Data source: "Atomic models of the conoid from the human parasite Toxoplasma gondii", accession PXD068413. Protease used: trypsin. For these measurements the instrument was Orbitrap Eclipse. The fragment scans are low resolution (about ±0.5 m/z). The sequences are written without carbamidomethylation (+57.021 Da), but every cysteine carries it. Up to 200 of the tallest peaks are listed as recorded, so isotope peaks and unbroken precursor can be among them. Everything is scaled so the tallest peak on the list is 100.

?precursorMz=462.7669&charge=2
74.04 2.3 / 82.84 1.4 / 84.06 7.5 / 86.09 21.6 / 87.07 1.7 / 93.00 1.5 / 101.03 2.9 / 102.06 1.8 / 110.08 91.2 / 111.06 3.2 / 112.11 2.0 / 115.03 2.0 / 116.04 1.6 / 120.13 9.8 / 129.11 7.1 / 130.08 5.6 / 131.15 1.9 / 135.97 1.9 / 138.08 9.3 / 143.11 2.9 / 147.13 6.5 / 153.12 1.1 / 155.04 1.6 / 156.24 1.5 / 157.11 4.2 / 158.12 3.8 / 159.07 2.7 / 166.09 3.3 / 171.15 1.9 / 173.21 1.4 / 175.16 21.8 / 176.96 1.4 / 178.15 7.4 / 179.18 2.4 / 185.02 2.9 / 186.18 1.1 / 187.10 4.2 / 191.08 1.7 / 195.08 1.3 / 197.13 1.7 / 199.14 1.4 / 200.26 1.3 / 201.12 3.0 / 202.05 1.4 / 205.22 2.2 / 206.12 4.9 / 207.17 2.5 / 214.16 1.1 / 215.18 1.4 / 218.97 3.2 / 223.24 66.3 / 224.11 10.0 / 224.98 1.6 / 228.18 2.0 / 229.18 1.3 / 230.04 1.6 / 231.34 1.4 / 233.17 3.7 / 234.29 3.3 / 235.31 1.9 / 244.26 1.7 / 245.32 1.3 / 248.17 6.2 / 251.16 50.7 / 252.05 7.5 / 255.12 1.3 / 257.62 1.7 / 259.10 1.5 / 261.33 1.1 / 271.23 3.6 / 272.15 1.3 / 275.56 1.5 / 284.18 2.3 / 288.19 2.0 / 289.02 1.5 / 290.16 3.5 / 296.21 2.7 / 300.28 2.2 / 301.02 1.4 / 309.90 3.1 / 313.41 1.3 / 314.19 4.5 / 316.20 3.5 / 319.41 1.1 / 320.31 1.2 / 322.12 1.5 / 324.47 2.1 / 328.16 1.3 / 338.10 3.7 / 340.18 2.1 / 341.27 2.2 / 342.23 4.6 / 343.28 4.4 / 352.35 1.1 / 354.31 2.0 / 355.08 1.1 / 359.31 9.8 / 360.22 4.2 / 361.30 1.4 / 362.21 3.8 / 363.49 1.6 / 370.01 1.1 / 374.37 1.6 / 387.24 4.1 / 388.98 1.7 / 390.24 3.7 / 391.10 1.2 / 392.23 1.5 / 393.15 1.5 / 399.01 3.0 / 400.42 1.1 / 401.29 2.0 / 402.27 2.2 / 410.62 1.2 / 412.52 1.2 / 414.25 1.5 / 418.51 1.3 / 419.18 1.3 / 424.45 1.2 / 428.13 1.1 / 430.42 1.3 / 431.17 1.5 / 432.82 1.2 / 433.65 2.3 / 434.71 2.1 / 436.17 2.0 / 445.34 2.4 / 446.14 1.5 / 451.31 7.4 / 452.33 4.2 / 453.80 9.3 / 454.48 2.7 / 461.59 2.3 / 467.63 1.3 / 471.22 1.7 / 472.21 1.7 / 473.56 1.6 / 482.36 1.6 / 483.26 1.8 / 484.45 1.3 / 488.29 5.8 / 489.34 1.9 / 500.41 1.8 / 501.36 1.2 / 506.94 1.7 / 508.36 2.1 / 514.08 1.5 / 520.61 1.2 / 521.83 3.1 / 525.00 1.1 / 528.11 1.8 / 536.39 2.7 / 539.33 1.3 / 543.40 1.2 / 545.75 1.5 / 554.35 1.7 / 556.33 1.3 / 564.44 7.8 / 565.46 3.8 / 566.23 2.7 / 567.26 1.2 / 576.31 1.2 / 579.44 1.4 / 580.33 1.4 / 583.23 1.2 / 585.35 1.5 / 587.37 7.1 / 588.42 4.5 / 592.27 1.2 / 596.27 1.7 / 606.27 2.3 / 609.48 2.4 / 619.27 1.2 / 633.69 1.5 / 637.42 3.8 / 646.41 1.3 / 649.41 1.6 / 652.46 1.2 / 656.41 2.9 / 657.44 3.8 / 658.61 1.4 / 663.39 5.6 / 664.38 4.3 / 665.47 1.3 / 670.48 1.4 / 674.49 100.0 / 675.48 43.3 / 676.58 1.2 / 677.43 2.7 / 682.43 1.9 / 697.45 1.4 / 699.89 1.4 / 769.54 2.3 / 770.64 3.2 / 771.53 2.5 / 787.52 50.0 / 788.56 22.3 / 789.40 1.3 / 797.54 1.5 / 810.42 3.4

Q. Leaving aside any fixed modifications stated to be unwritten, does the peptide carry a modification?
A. No, none.

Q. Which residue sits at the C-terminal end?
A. Arginine (R)

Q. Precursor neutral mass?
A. Evaluating 2 × (m/z − 1.00728) gives 923.519 Da.

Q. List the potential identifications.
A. HLSVEALR (prob. 99%)

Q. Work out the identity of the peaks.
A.
  175.16 y1
  359.31 y3
  488.29 y4
  587.37 y5
  674.49 y6
  787.52 y7
  251.16 b2
  637.42 b6
  157.11 y1-H2O
  271.23 y2-NH3
  341.27 y3-H2O
  342.23 y3-NH3
  656.41 y6-H2O
  657.44 y6-NH3
  769.54 y7-H2O
  233.17 b2-H2O
  223.24 a2
  453.80 p-H2O 2+
  86.09 L/I immonium
  489.34 y4 13C
  658.61 y6-NH3 13C
  675.48 y6 13C
  788.56 y7 13C

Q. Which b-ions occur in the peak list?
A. b2 and b6.

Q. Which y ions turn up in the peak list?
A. y1, y3, y4, y5, y6 and y7.